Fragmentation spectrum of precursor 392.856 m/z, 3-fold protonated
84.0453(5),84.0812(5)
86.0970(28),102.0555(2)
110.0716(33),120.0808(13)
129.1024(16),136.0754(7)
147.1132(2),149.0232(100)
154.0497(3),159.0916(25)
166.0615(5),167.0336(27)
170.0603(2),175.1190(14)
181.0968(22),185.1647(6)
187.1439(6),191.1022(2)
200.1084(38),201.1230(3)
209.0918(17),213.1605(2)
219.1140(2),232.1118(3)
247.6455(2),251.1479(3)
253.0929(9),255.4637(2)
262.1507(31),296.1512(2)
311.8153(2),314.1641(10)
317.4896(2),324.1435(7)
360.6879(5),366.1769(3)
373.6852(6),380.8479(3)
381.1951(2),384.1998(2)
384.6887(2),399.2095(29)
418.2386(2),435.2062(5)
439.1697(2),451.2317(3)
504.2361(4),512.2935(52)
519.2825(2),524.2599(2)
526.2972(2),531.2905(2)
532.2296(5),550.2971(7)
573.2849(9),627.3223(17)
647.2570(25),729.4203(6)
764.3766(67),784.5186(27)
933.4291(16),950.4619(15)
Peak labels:
175.1190,y1
262.1507,y2
399.2095,y3
200.1084,y3++
512.2935,y4
627.3223,y5
314.1641,y5++
764.3766,y6
255.4637,y6+++
950.4619,y7
317.4896,y7+++
524.2599,y8++
381.1951,y3-H2O
191.1022,y3-H2O++
247.6455,y4-H2O++
373.6852,y6-H2O++
933.4291,y7-NH3
209.0918,b2-H2O
532.2296,b4-H2O
647.2570,b5-H2O
102.0555,a1
251.1479,int(IH)
253.0929,int(HD)
296.1512,int(WH-CO)
324.1435,int(WH)
366.1769,int(HDI)
439.1697,int(WHD)
84.0453,imm(E-H2O)
86.0970,imm(L/I)
110.0716,imm(H)
159.0916,imm(W)
Best match: EPWHDIHSR
Match confidence: confident, 99%
Modifications: none | Bond coverage: 8 of 8 | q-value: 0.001

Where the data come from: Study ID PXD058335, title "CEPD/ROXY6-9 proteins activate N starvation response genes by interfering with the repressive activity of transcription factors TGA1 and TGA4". The sample originates from Arabidopsis thaliana. Proximity labeling (TurboID) was used to identify proteins near the glutaredoxin-like protein ROXY9/CEPD in Arabidopsis roots, to understand how CEPDs activate nitrogen starvation response genes through TGA1/TGA4 transcription factors. Roots from UBQ10:HA2-TurboID-ROXY9 lines (cepd quadruple mutant background) and a UBQ10:HA2-TurboID control line, grown under full-nutrition or full-to-low nitrogen transfer regimes, were biotin-labeled in 4 independent experiments. Roots labeled with 150 µM biotin for 1 h; streptavidin bead enrichment of biotinylated proteins, SDS-PAGE in-gel trypsin digest, C18 StageTip cleanup; nanoLC-MS/MS on Q Exactive HF, DDA top10 HCD. The peptides come from proteins digested with trypsin. The instrument used was Q Exactive HF. Fragments with a clear isotope pattern were recalculated as singly charged ions.